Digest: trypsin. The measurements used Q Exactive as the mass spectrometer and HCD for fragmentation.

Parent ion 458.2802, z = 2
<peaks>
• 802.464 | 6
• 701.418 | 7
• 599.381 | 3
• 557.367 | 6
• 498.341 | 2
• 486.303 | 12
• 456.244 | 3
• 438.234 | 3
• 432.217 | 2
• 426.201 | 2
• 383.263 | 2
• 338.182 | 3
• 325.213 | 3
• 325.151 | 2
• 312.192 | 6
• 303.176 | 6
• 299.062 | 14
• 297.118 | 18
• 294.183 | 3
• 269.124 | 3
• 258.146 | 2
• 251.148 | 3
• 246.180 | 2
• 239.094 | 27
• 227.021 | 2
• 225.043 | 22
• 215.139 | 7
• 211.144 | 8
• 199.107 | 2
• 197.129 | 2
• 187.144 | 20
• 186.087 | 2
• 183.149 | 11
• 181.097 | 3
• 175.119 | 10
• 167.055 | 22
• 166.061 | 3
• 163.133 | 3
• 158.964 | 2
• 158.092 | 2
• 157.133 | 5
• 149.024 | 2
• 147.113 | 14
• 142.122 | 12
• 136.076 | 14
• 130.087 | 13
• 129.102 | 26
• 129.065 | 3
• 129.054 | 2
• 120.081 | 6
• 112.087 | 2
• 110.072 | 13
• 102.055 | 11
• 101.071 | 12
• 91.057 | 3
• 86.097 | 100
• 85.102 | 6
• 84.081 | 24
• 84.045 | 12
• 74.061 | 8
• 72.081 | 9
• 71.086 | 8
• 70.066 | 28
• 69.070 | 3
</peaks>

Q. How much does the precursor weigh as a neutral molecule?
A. Evaluating 2 × (m/z − 1.00728) gives 914.546 Da.

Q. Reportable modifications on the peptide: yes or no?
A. None.

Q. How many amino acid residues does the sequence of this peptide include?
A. The peptide has 9 residues.

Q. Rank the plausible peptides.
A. ITGSPTLVK
Confidence in the match: 0.99

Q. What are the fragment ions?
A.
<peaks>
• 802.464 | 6 [y8]
• 701.418 | 7 [y7]
• 599.381 | 3 [unassigned]
• 557.367 | 6 [y5]
• 498.341 | 2 [unassigned]
• 486.303 | 12 [unassigned]
• 456.244 | 3 [b5]
• 438.234 | 3 [b5-H2O]
• 432.217 | 2 [unassigned]
• 426.201 | 2 [unassigned]
• 383.263 | 2 [unassigned]
• 338.182 | 3 [unassigned]
• 325.213 | 3 [unassigned]
• 325.151 | 2 [unassigned]
• 312.192 | 6 [int PTL]
• 303.176 | 6 [unassigned]
• 299.062 | 14 [unassigned]
• 297.118 | 18 [unassigned]
• 294.183 | 3 [int PTL-H2O]
• 269.124 | 3 [unassigned]
• 258.146 | 2 [unassigned]
• 251.148 | 3 [unassigned]
• 246.180 | 2 [y2]
• 239.094 | 27 [unassigned]
• 227.021 | 2 [unassigned]
• 225.043 | 22 [unassigned]
• 215.139 | 7 [b2]
• 211.144 | 8 [unassigned]
• 199.107 | 2 [unassigned]
• 197.129 | 2 [b2-H2O]
• 187.144 | 20 [a2]
• 186.087 | 2 [unassigned]
• 183.149 | 11 [unassigned]
• 181.097 | 3 [unassigned]
• 175.119 | 10 [unassigned]
• 167.055 | 22 [unassigned]
• 166.061 | 3 [unassigned]
• 163.133 | 3 [unassigned]
• 158.964 | 2 [unassigned]
• 158.092 | 2 [unassigned]
• 157.133 | 5 [unassigned]
• 149.024 | 2 [unassigned]
• 147.113 | 14 [y1]
• 142.122 | 12 [unassigned]
• 136.076 | 14 [unassigned]
• 130.087 | 13 [y1-NH3]
• 129.102 | 26 [y1-H2O]
• 129.065 | 3 [unassigned]
• 129.054 | 2 [unassigned]
• 120.081 | 6 [unassigned]
• 112.087 | 2 [unassigned]
• 110.072 | 13 [unassigned]
• 102.055 | 11 [unassigned]
• 101.071 | 12 [unassigned]
• 91.057 | 3 [unassigned]
• 86.097 | 100 [imm. L/I]
• 85.102 | 6 [unassigned]
• 84.081 | 24 [imm. K-NH3]
• 84.045 | 12 [unassigned]
• 74.061 | 8 [imm. T]
• 72.081 | 9 [imm. V]
• 71.086 | 8 [unassigned]
• 70.066 | 28 [imm. P]
• 69.070 | 3 [unassigned]
</peaks>

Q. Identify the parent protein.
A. Forkhead box protein P2 (FOXP2, O15409), residues 588 to 596.

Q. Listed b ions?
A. b2 and b5.